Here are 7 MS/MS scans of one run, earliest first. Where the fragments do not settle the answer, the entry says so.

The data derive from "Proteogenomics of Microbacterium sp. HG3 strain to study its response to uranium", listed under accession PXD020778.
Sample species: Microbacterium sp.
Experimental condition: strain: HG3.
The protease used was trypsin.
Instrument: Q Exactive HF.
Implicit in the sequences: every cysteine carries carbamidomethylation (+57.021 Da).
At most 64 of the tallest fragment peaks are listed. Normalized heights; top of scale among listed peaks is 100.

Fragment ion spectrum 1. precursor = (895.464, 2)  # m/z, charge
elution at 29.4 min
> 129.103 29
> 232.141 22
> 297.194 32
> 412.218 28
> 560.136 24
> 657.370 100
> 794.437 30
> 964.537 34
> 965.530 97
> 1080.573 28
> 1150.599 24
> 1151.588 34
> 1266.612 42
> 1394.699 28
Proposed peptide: IDPAKDADGLHPTNLGR
Probability correct: 90%
Theoretical neutral mass: 1788.9119 Da | Share of listed intensity explained: 49% | Precursor neutral mass: 1788.913 Da
Fragment matches: y6 at 657.370, y9 at 964.537, int. PAK at 297.194, y7 at 794.437, int. DPAK at 412.218, y11 at 1150.599, y2 at 232.141

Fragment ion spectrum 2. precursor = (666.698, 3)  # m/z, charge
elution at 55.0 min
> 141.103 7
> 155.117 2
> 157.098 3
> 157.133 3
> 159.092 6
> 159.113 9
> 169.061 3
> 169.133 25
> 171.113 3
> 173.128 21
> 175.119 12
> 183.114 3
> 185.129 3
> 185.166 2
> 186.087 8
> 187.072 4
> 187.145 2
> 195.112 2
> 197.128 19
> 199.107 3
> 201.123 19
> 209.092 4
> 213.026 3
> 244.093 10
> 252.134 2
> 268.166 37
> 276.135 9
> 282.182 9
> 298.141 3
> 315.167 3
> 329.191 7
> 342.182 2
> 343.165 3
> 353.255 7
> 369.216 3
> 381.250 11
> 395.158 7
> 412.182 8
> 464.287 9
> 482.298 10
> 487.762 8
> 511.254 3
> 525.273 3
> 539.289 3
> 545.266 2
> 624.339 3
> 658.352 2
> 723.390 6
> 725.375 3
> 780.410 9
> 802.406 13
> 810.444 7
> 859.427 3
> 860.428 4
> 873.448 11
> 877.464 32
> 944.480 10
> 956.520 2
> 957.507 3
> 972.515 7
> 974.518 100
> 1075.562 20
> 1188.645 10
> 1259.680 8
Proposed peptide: LSVGGEPVALTPPGPSHGGLR
Probability correct: 80%
Could also be: LSIGGDPVALTPPGPSHGGLR (confidence 10%)
Precursor neutral mass: 1997.072 Da
Fragment matches (first sequence): y10 at 974.518, int. PVA at 268.166, y9 at 877.464, int. PV-CO at 169.133, a2 at 173.128, y11 at 1075.562, int. PV at 197.128, b2 at 201.123, y1 at 175.119, int. PVAL at 381.250, int. GGE at 244.093, int. PVALT at 482.298, y12 at 1188.645, y8 at 780.410, b3-H2O at 282.182, y13 at 1259.680, y10++ at 487.762, y7 at 723.390, int. GE at 187.072, int. AL at 185.129, int. VG at 157.098, int. TP at 199.107, int. AL-CO at 157.133, b2-H2O at 183.114, int. GE-H2O at 169.061, b6-H2O at 525.273, int. VA at 171.113, int. PPG at 252.134, int. PP at 195.112
Likely co-fragmented peptide: GAFLAAGSLSEPGR (2+, m/z 666.85): b3 at 276.135, y3 at 329.191, y5 at 545.266, y6 at 658.352, y8 at 802.406, y9 at 873.448, y10 at 944.480

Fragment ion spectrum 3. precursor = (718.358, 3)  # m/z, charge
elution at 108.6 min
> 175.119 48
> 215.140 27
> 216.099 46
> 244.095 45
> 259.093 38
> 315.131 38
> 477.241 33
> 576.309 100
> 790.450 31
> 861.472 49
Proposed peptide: NEAASTFTLEEVATIVSQSR
Probability correct: 90%
Theoretical neutral mass: 2152.0648 Da | Share of listed intensity explained: 100% | Precursor neutral mass: 2152.052 Da
Fragment matches: y5 at 576.309, y8 at 861.472, y1 at 175.119, a2 at 216.099, b2 at 244.095, b3 at 315.131, int. EE at 259.093, y4 at 477.241, y7 at 790.450, int. TL at 215.140

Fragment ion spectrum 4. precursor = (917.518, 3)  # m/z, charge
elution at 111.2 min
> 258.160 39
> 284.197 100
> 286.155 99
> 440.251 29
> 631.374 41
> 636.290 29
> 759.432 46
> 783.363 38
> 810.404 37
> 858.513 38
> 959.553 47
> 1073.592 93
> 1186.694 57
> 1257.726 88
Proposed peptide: LAVLSSPPVTTADQIALNTVQLETIR
Probability correct: 90%
Theoretical neutral mass: 2749.5226 Da | Share of listed intensity explained: 65% | Precursor neutral mass: 2749.532 Da
Fragment matches: b3 at 284.197, y9 at 1073.592, y11 at 1257.726, y10 at 1186.694, y8 at 959.553, y6 at 759.432, y5 at 631.374, y7 at 858.513

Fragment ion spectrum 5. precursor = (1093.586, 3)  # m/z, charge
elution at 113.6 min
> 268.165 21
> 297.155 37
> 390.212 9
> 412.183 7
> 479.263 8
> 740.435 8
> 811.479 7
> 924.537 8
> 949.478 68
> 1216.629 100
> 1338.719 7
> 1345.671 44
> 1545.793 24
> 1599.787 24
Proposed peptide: VILTANQALADIDPAQVTVEPAVPFTVDASGR
Probability correct: 90%
Theoretical neutral mass: 3277.7194 Da | Share of listed intensity explained: 91% | Precursor neutral mass: 3277.736 Da
Fragment matches: y12 at 1216.629, y9 at 949.478, y13 at 1345.671, int. PAQ at 297.155, y15 at 1545.793, int. PAV at 268.165, y4 at 390.212, b9 at 924.537, b7 at 740.435, b13 at 1338.719, b8 at 811.479, int. DPAQ at 412.183

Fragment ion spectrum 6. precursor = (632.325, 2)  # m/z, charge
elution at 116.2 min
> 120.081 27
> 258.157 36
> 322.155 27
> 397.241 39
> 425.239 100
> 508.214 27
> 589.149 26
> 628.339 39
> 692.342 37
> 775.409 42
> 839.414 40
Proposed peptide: [Gln->pyro-Glu]-QSILFAIADM[Oxidation]R
Probability correct: 90%
Theoretical neutral mass: 1262.6329 Da | Share of listed intensity explained: 85% | Precursor neutral mass: 1262.635 Da
Fragment matches: b4 at 425.239, y7-CH4SO at 775.409, y7 at 839.414, y6-CH4SO at 628.339, y6 at 692.342, y2-CH4SO at 258.157, y4 at 508.214, y2 at 322.155, imm. F at 120.081

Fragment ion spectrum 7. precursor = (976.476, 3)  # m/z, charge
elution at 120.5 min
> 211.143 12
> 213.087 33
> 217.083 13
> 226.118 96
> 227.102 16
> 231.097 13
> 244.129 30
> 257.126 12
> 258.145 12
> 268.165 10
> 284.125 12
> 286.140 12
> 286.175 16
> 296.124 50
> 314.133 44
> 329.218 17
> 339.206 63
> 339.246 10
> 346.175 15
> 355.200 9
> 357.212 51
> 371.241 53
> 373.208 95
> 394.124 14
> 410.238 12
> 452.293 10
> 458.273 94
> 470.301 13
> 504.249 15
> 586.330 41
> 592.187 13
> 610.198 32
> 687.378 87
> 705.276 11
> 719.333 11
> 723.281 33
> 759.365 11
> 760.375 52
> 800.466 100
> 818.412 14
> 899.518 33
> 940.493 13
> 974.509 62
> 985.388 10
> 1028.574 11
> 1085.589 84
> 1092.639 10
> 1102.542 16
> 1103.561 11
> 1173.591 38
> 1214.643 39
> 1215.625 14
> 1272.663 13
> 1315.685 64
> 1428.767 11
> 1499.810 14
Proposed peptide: M[Oxidation]SYDDIDFSPIQALTEGEVITQSPVR
Probability correct: 90%
Theoretical neutral mass: 2926.3906 Da | Share of listed intensity explained: 39% | Precursor neutral mass: 2926.406 Da
Fragment matches: y7 at 800.466, y4 at 458.273, y6 at 687.378, y10 at 1085.589, y12 at 1315.685, y3 at 371.241, y5 at 586.330, y11 at 1214.643, int. ALT at 286.175, y14 at 1499.810, int. YDD at 394.124, int. GEV at 286.140, int. PIQA at 410.238, y13 at 1428.767, y9 at 1028.574, int. ALT-H2O at 268.165